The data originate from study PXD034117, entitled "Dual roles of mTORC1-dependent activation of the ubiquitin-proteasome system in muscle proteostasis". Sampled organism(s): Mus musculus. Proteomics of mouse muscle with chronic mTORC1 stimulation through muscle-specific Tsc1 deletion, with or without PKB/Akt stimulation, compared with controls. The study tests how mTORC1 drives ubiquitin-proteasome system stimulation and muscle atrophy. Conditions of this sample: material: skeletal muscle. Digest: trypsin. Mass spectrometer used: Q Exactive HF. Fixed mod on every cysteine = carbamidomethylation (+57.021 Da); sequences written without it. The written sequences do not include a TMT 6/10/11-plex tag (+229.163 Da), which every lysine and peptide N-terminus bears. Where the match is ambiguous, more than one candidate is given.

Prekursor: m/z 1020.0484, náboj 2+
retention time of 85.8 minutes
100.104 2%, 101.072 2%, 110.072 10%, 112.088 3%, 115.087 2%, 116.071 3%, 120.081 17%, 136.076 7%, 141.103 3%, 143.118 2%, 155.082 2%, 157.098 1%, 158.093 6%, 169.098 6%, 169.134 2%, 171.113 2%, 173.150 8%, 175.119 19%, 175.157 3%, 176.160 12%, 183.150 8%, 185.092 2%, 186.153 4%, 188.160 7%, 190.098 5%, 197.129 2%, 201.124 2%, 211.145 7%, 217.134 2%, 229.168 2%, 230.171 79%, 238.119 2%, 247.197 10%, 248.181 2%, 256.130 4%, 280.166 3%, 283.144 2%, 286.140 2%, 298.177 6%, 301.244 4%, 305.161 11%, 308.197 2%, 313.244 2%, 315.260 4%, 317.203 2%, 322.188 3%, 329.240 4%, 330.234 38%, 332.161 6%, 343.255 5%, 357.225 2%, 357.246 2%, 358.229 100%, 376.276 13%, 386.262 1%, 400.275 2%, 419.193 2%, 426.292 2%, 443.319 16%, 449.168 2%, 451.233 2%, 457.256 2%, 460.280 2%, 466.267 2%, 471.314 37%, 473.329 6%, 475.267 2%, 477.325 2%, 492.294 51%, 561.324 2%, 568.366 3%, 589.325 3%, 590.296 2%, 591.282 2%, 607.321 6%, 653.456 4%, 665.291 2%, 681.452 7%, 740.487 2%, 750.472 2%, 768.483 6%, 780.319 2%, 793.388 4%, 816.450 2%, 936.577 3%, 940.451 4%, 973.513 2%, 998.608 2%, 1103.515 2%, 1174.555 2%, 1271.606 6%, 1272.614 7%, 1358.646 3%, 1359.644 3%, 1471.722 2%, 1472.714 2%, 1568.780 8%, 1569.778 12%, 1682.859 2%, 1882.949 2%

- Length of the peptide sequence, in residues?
  The peptide is 16 residues long.

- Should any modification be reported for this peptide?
  No modification to report.

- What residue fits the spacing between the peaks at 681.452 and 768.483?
  Difference 87.031, in line with serine (S) (residue mass 87.032).

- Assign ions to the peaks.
  y1 +R = 175.119 | y2 +F = 322.188 | y4 +GI = 492.294 | y5 +D = 607.321 | y7 +GE = 793.388 | y8 +F = 940.451 | y9 +Y = 1103.515 | y10 +A = 1174.555 | y11 +P = 1271.606 | y12 +S = 1358.646 | y13 +L = 1471.722 | y14 +P = 1568.780 | b1 +Q = 358.229 | b2 +L = 471.314 | b3 +P = 568.366 | b4 +L = 681.452 | b5 +S = 768.483 | b7 +PA = 936.577 | y1-NH3 = 158.093 | y2-NH3 = 305.161 | y4-NH3 = 475.267 | y5-NH3 = 590.296 | b5-H2O = 750.472 | a1 = 330.234 | a2 = 443.319 | a4 = 653.456 | a5 = 740.487 | PA-CO internal = 141.103 | GI-CO internal = 143.118 | SP-CO internal = 157.098 | PA internal = 169.098 | GI internal = 171.113 | LP-CO internal = 183.150 | SP internal = 185.092 | LS internal = 201.124 | LP internal = 211.145 | SPA-H2O internal = 238.119 | SPA internal = 256.130 | PLS-H2O internal = 280.166 | DGI internal = 286.140 | PLS internal = 298.177 | PAY internal = 332.161 | SPAY internal = 419.193 | FGED internal = 449.168 | PLSPA internal = 466.267 | PAYFGE internal = 665.291 | immonium Q = 101.072 | immonium R-NH3 = 112.088 | immonium F = 120.081 | immonium Y = 136.076 | intact tag = 230.171 | y11 iso1 = 1272.614 | y12 iso1 = 1359.644 | y13 iso1 = 1472.714 | y14 iso1 = 1569.778

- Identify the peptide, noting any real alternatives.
  QLPLSPAYFGEDGIFR
How sure: 0.99

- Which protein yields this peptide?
  Pre-B-cell leukemia transcription factor-interacting protein 1 (Pbxip1, Q3TVI8), residues 631 to 646.

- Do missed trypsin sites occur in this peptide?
  There are none.

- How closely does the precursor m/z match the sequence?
  The calculated value is m/z 1020.0436, and the resulting error is +4.7 ppm.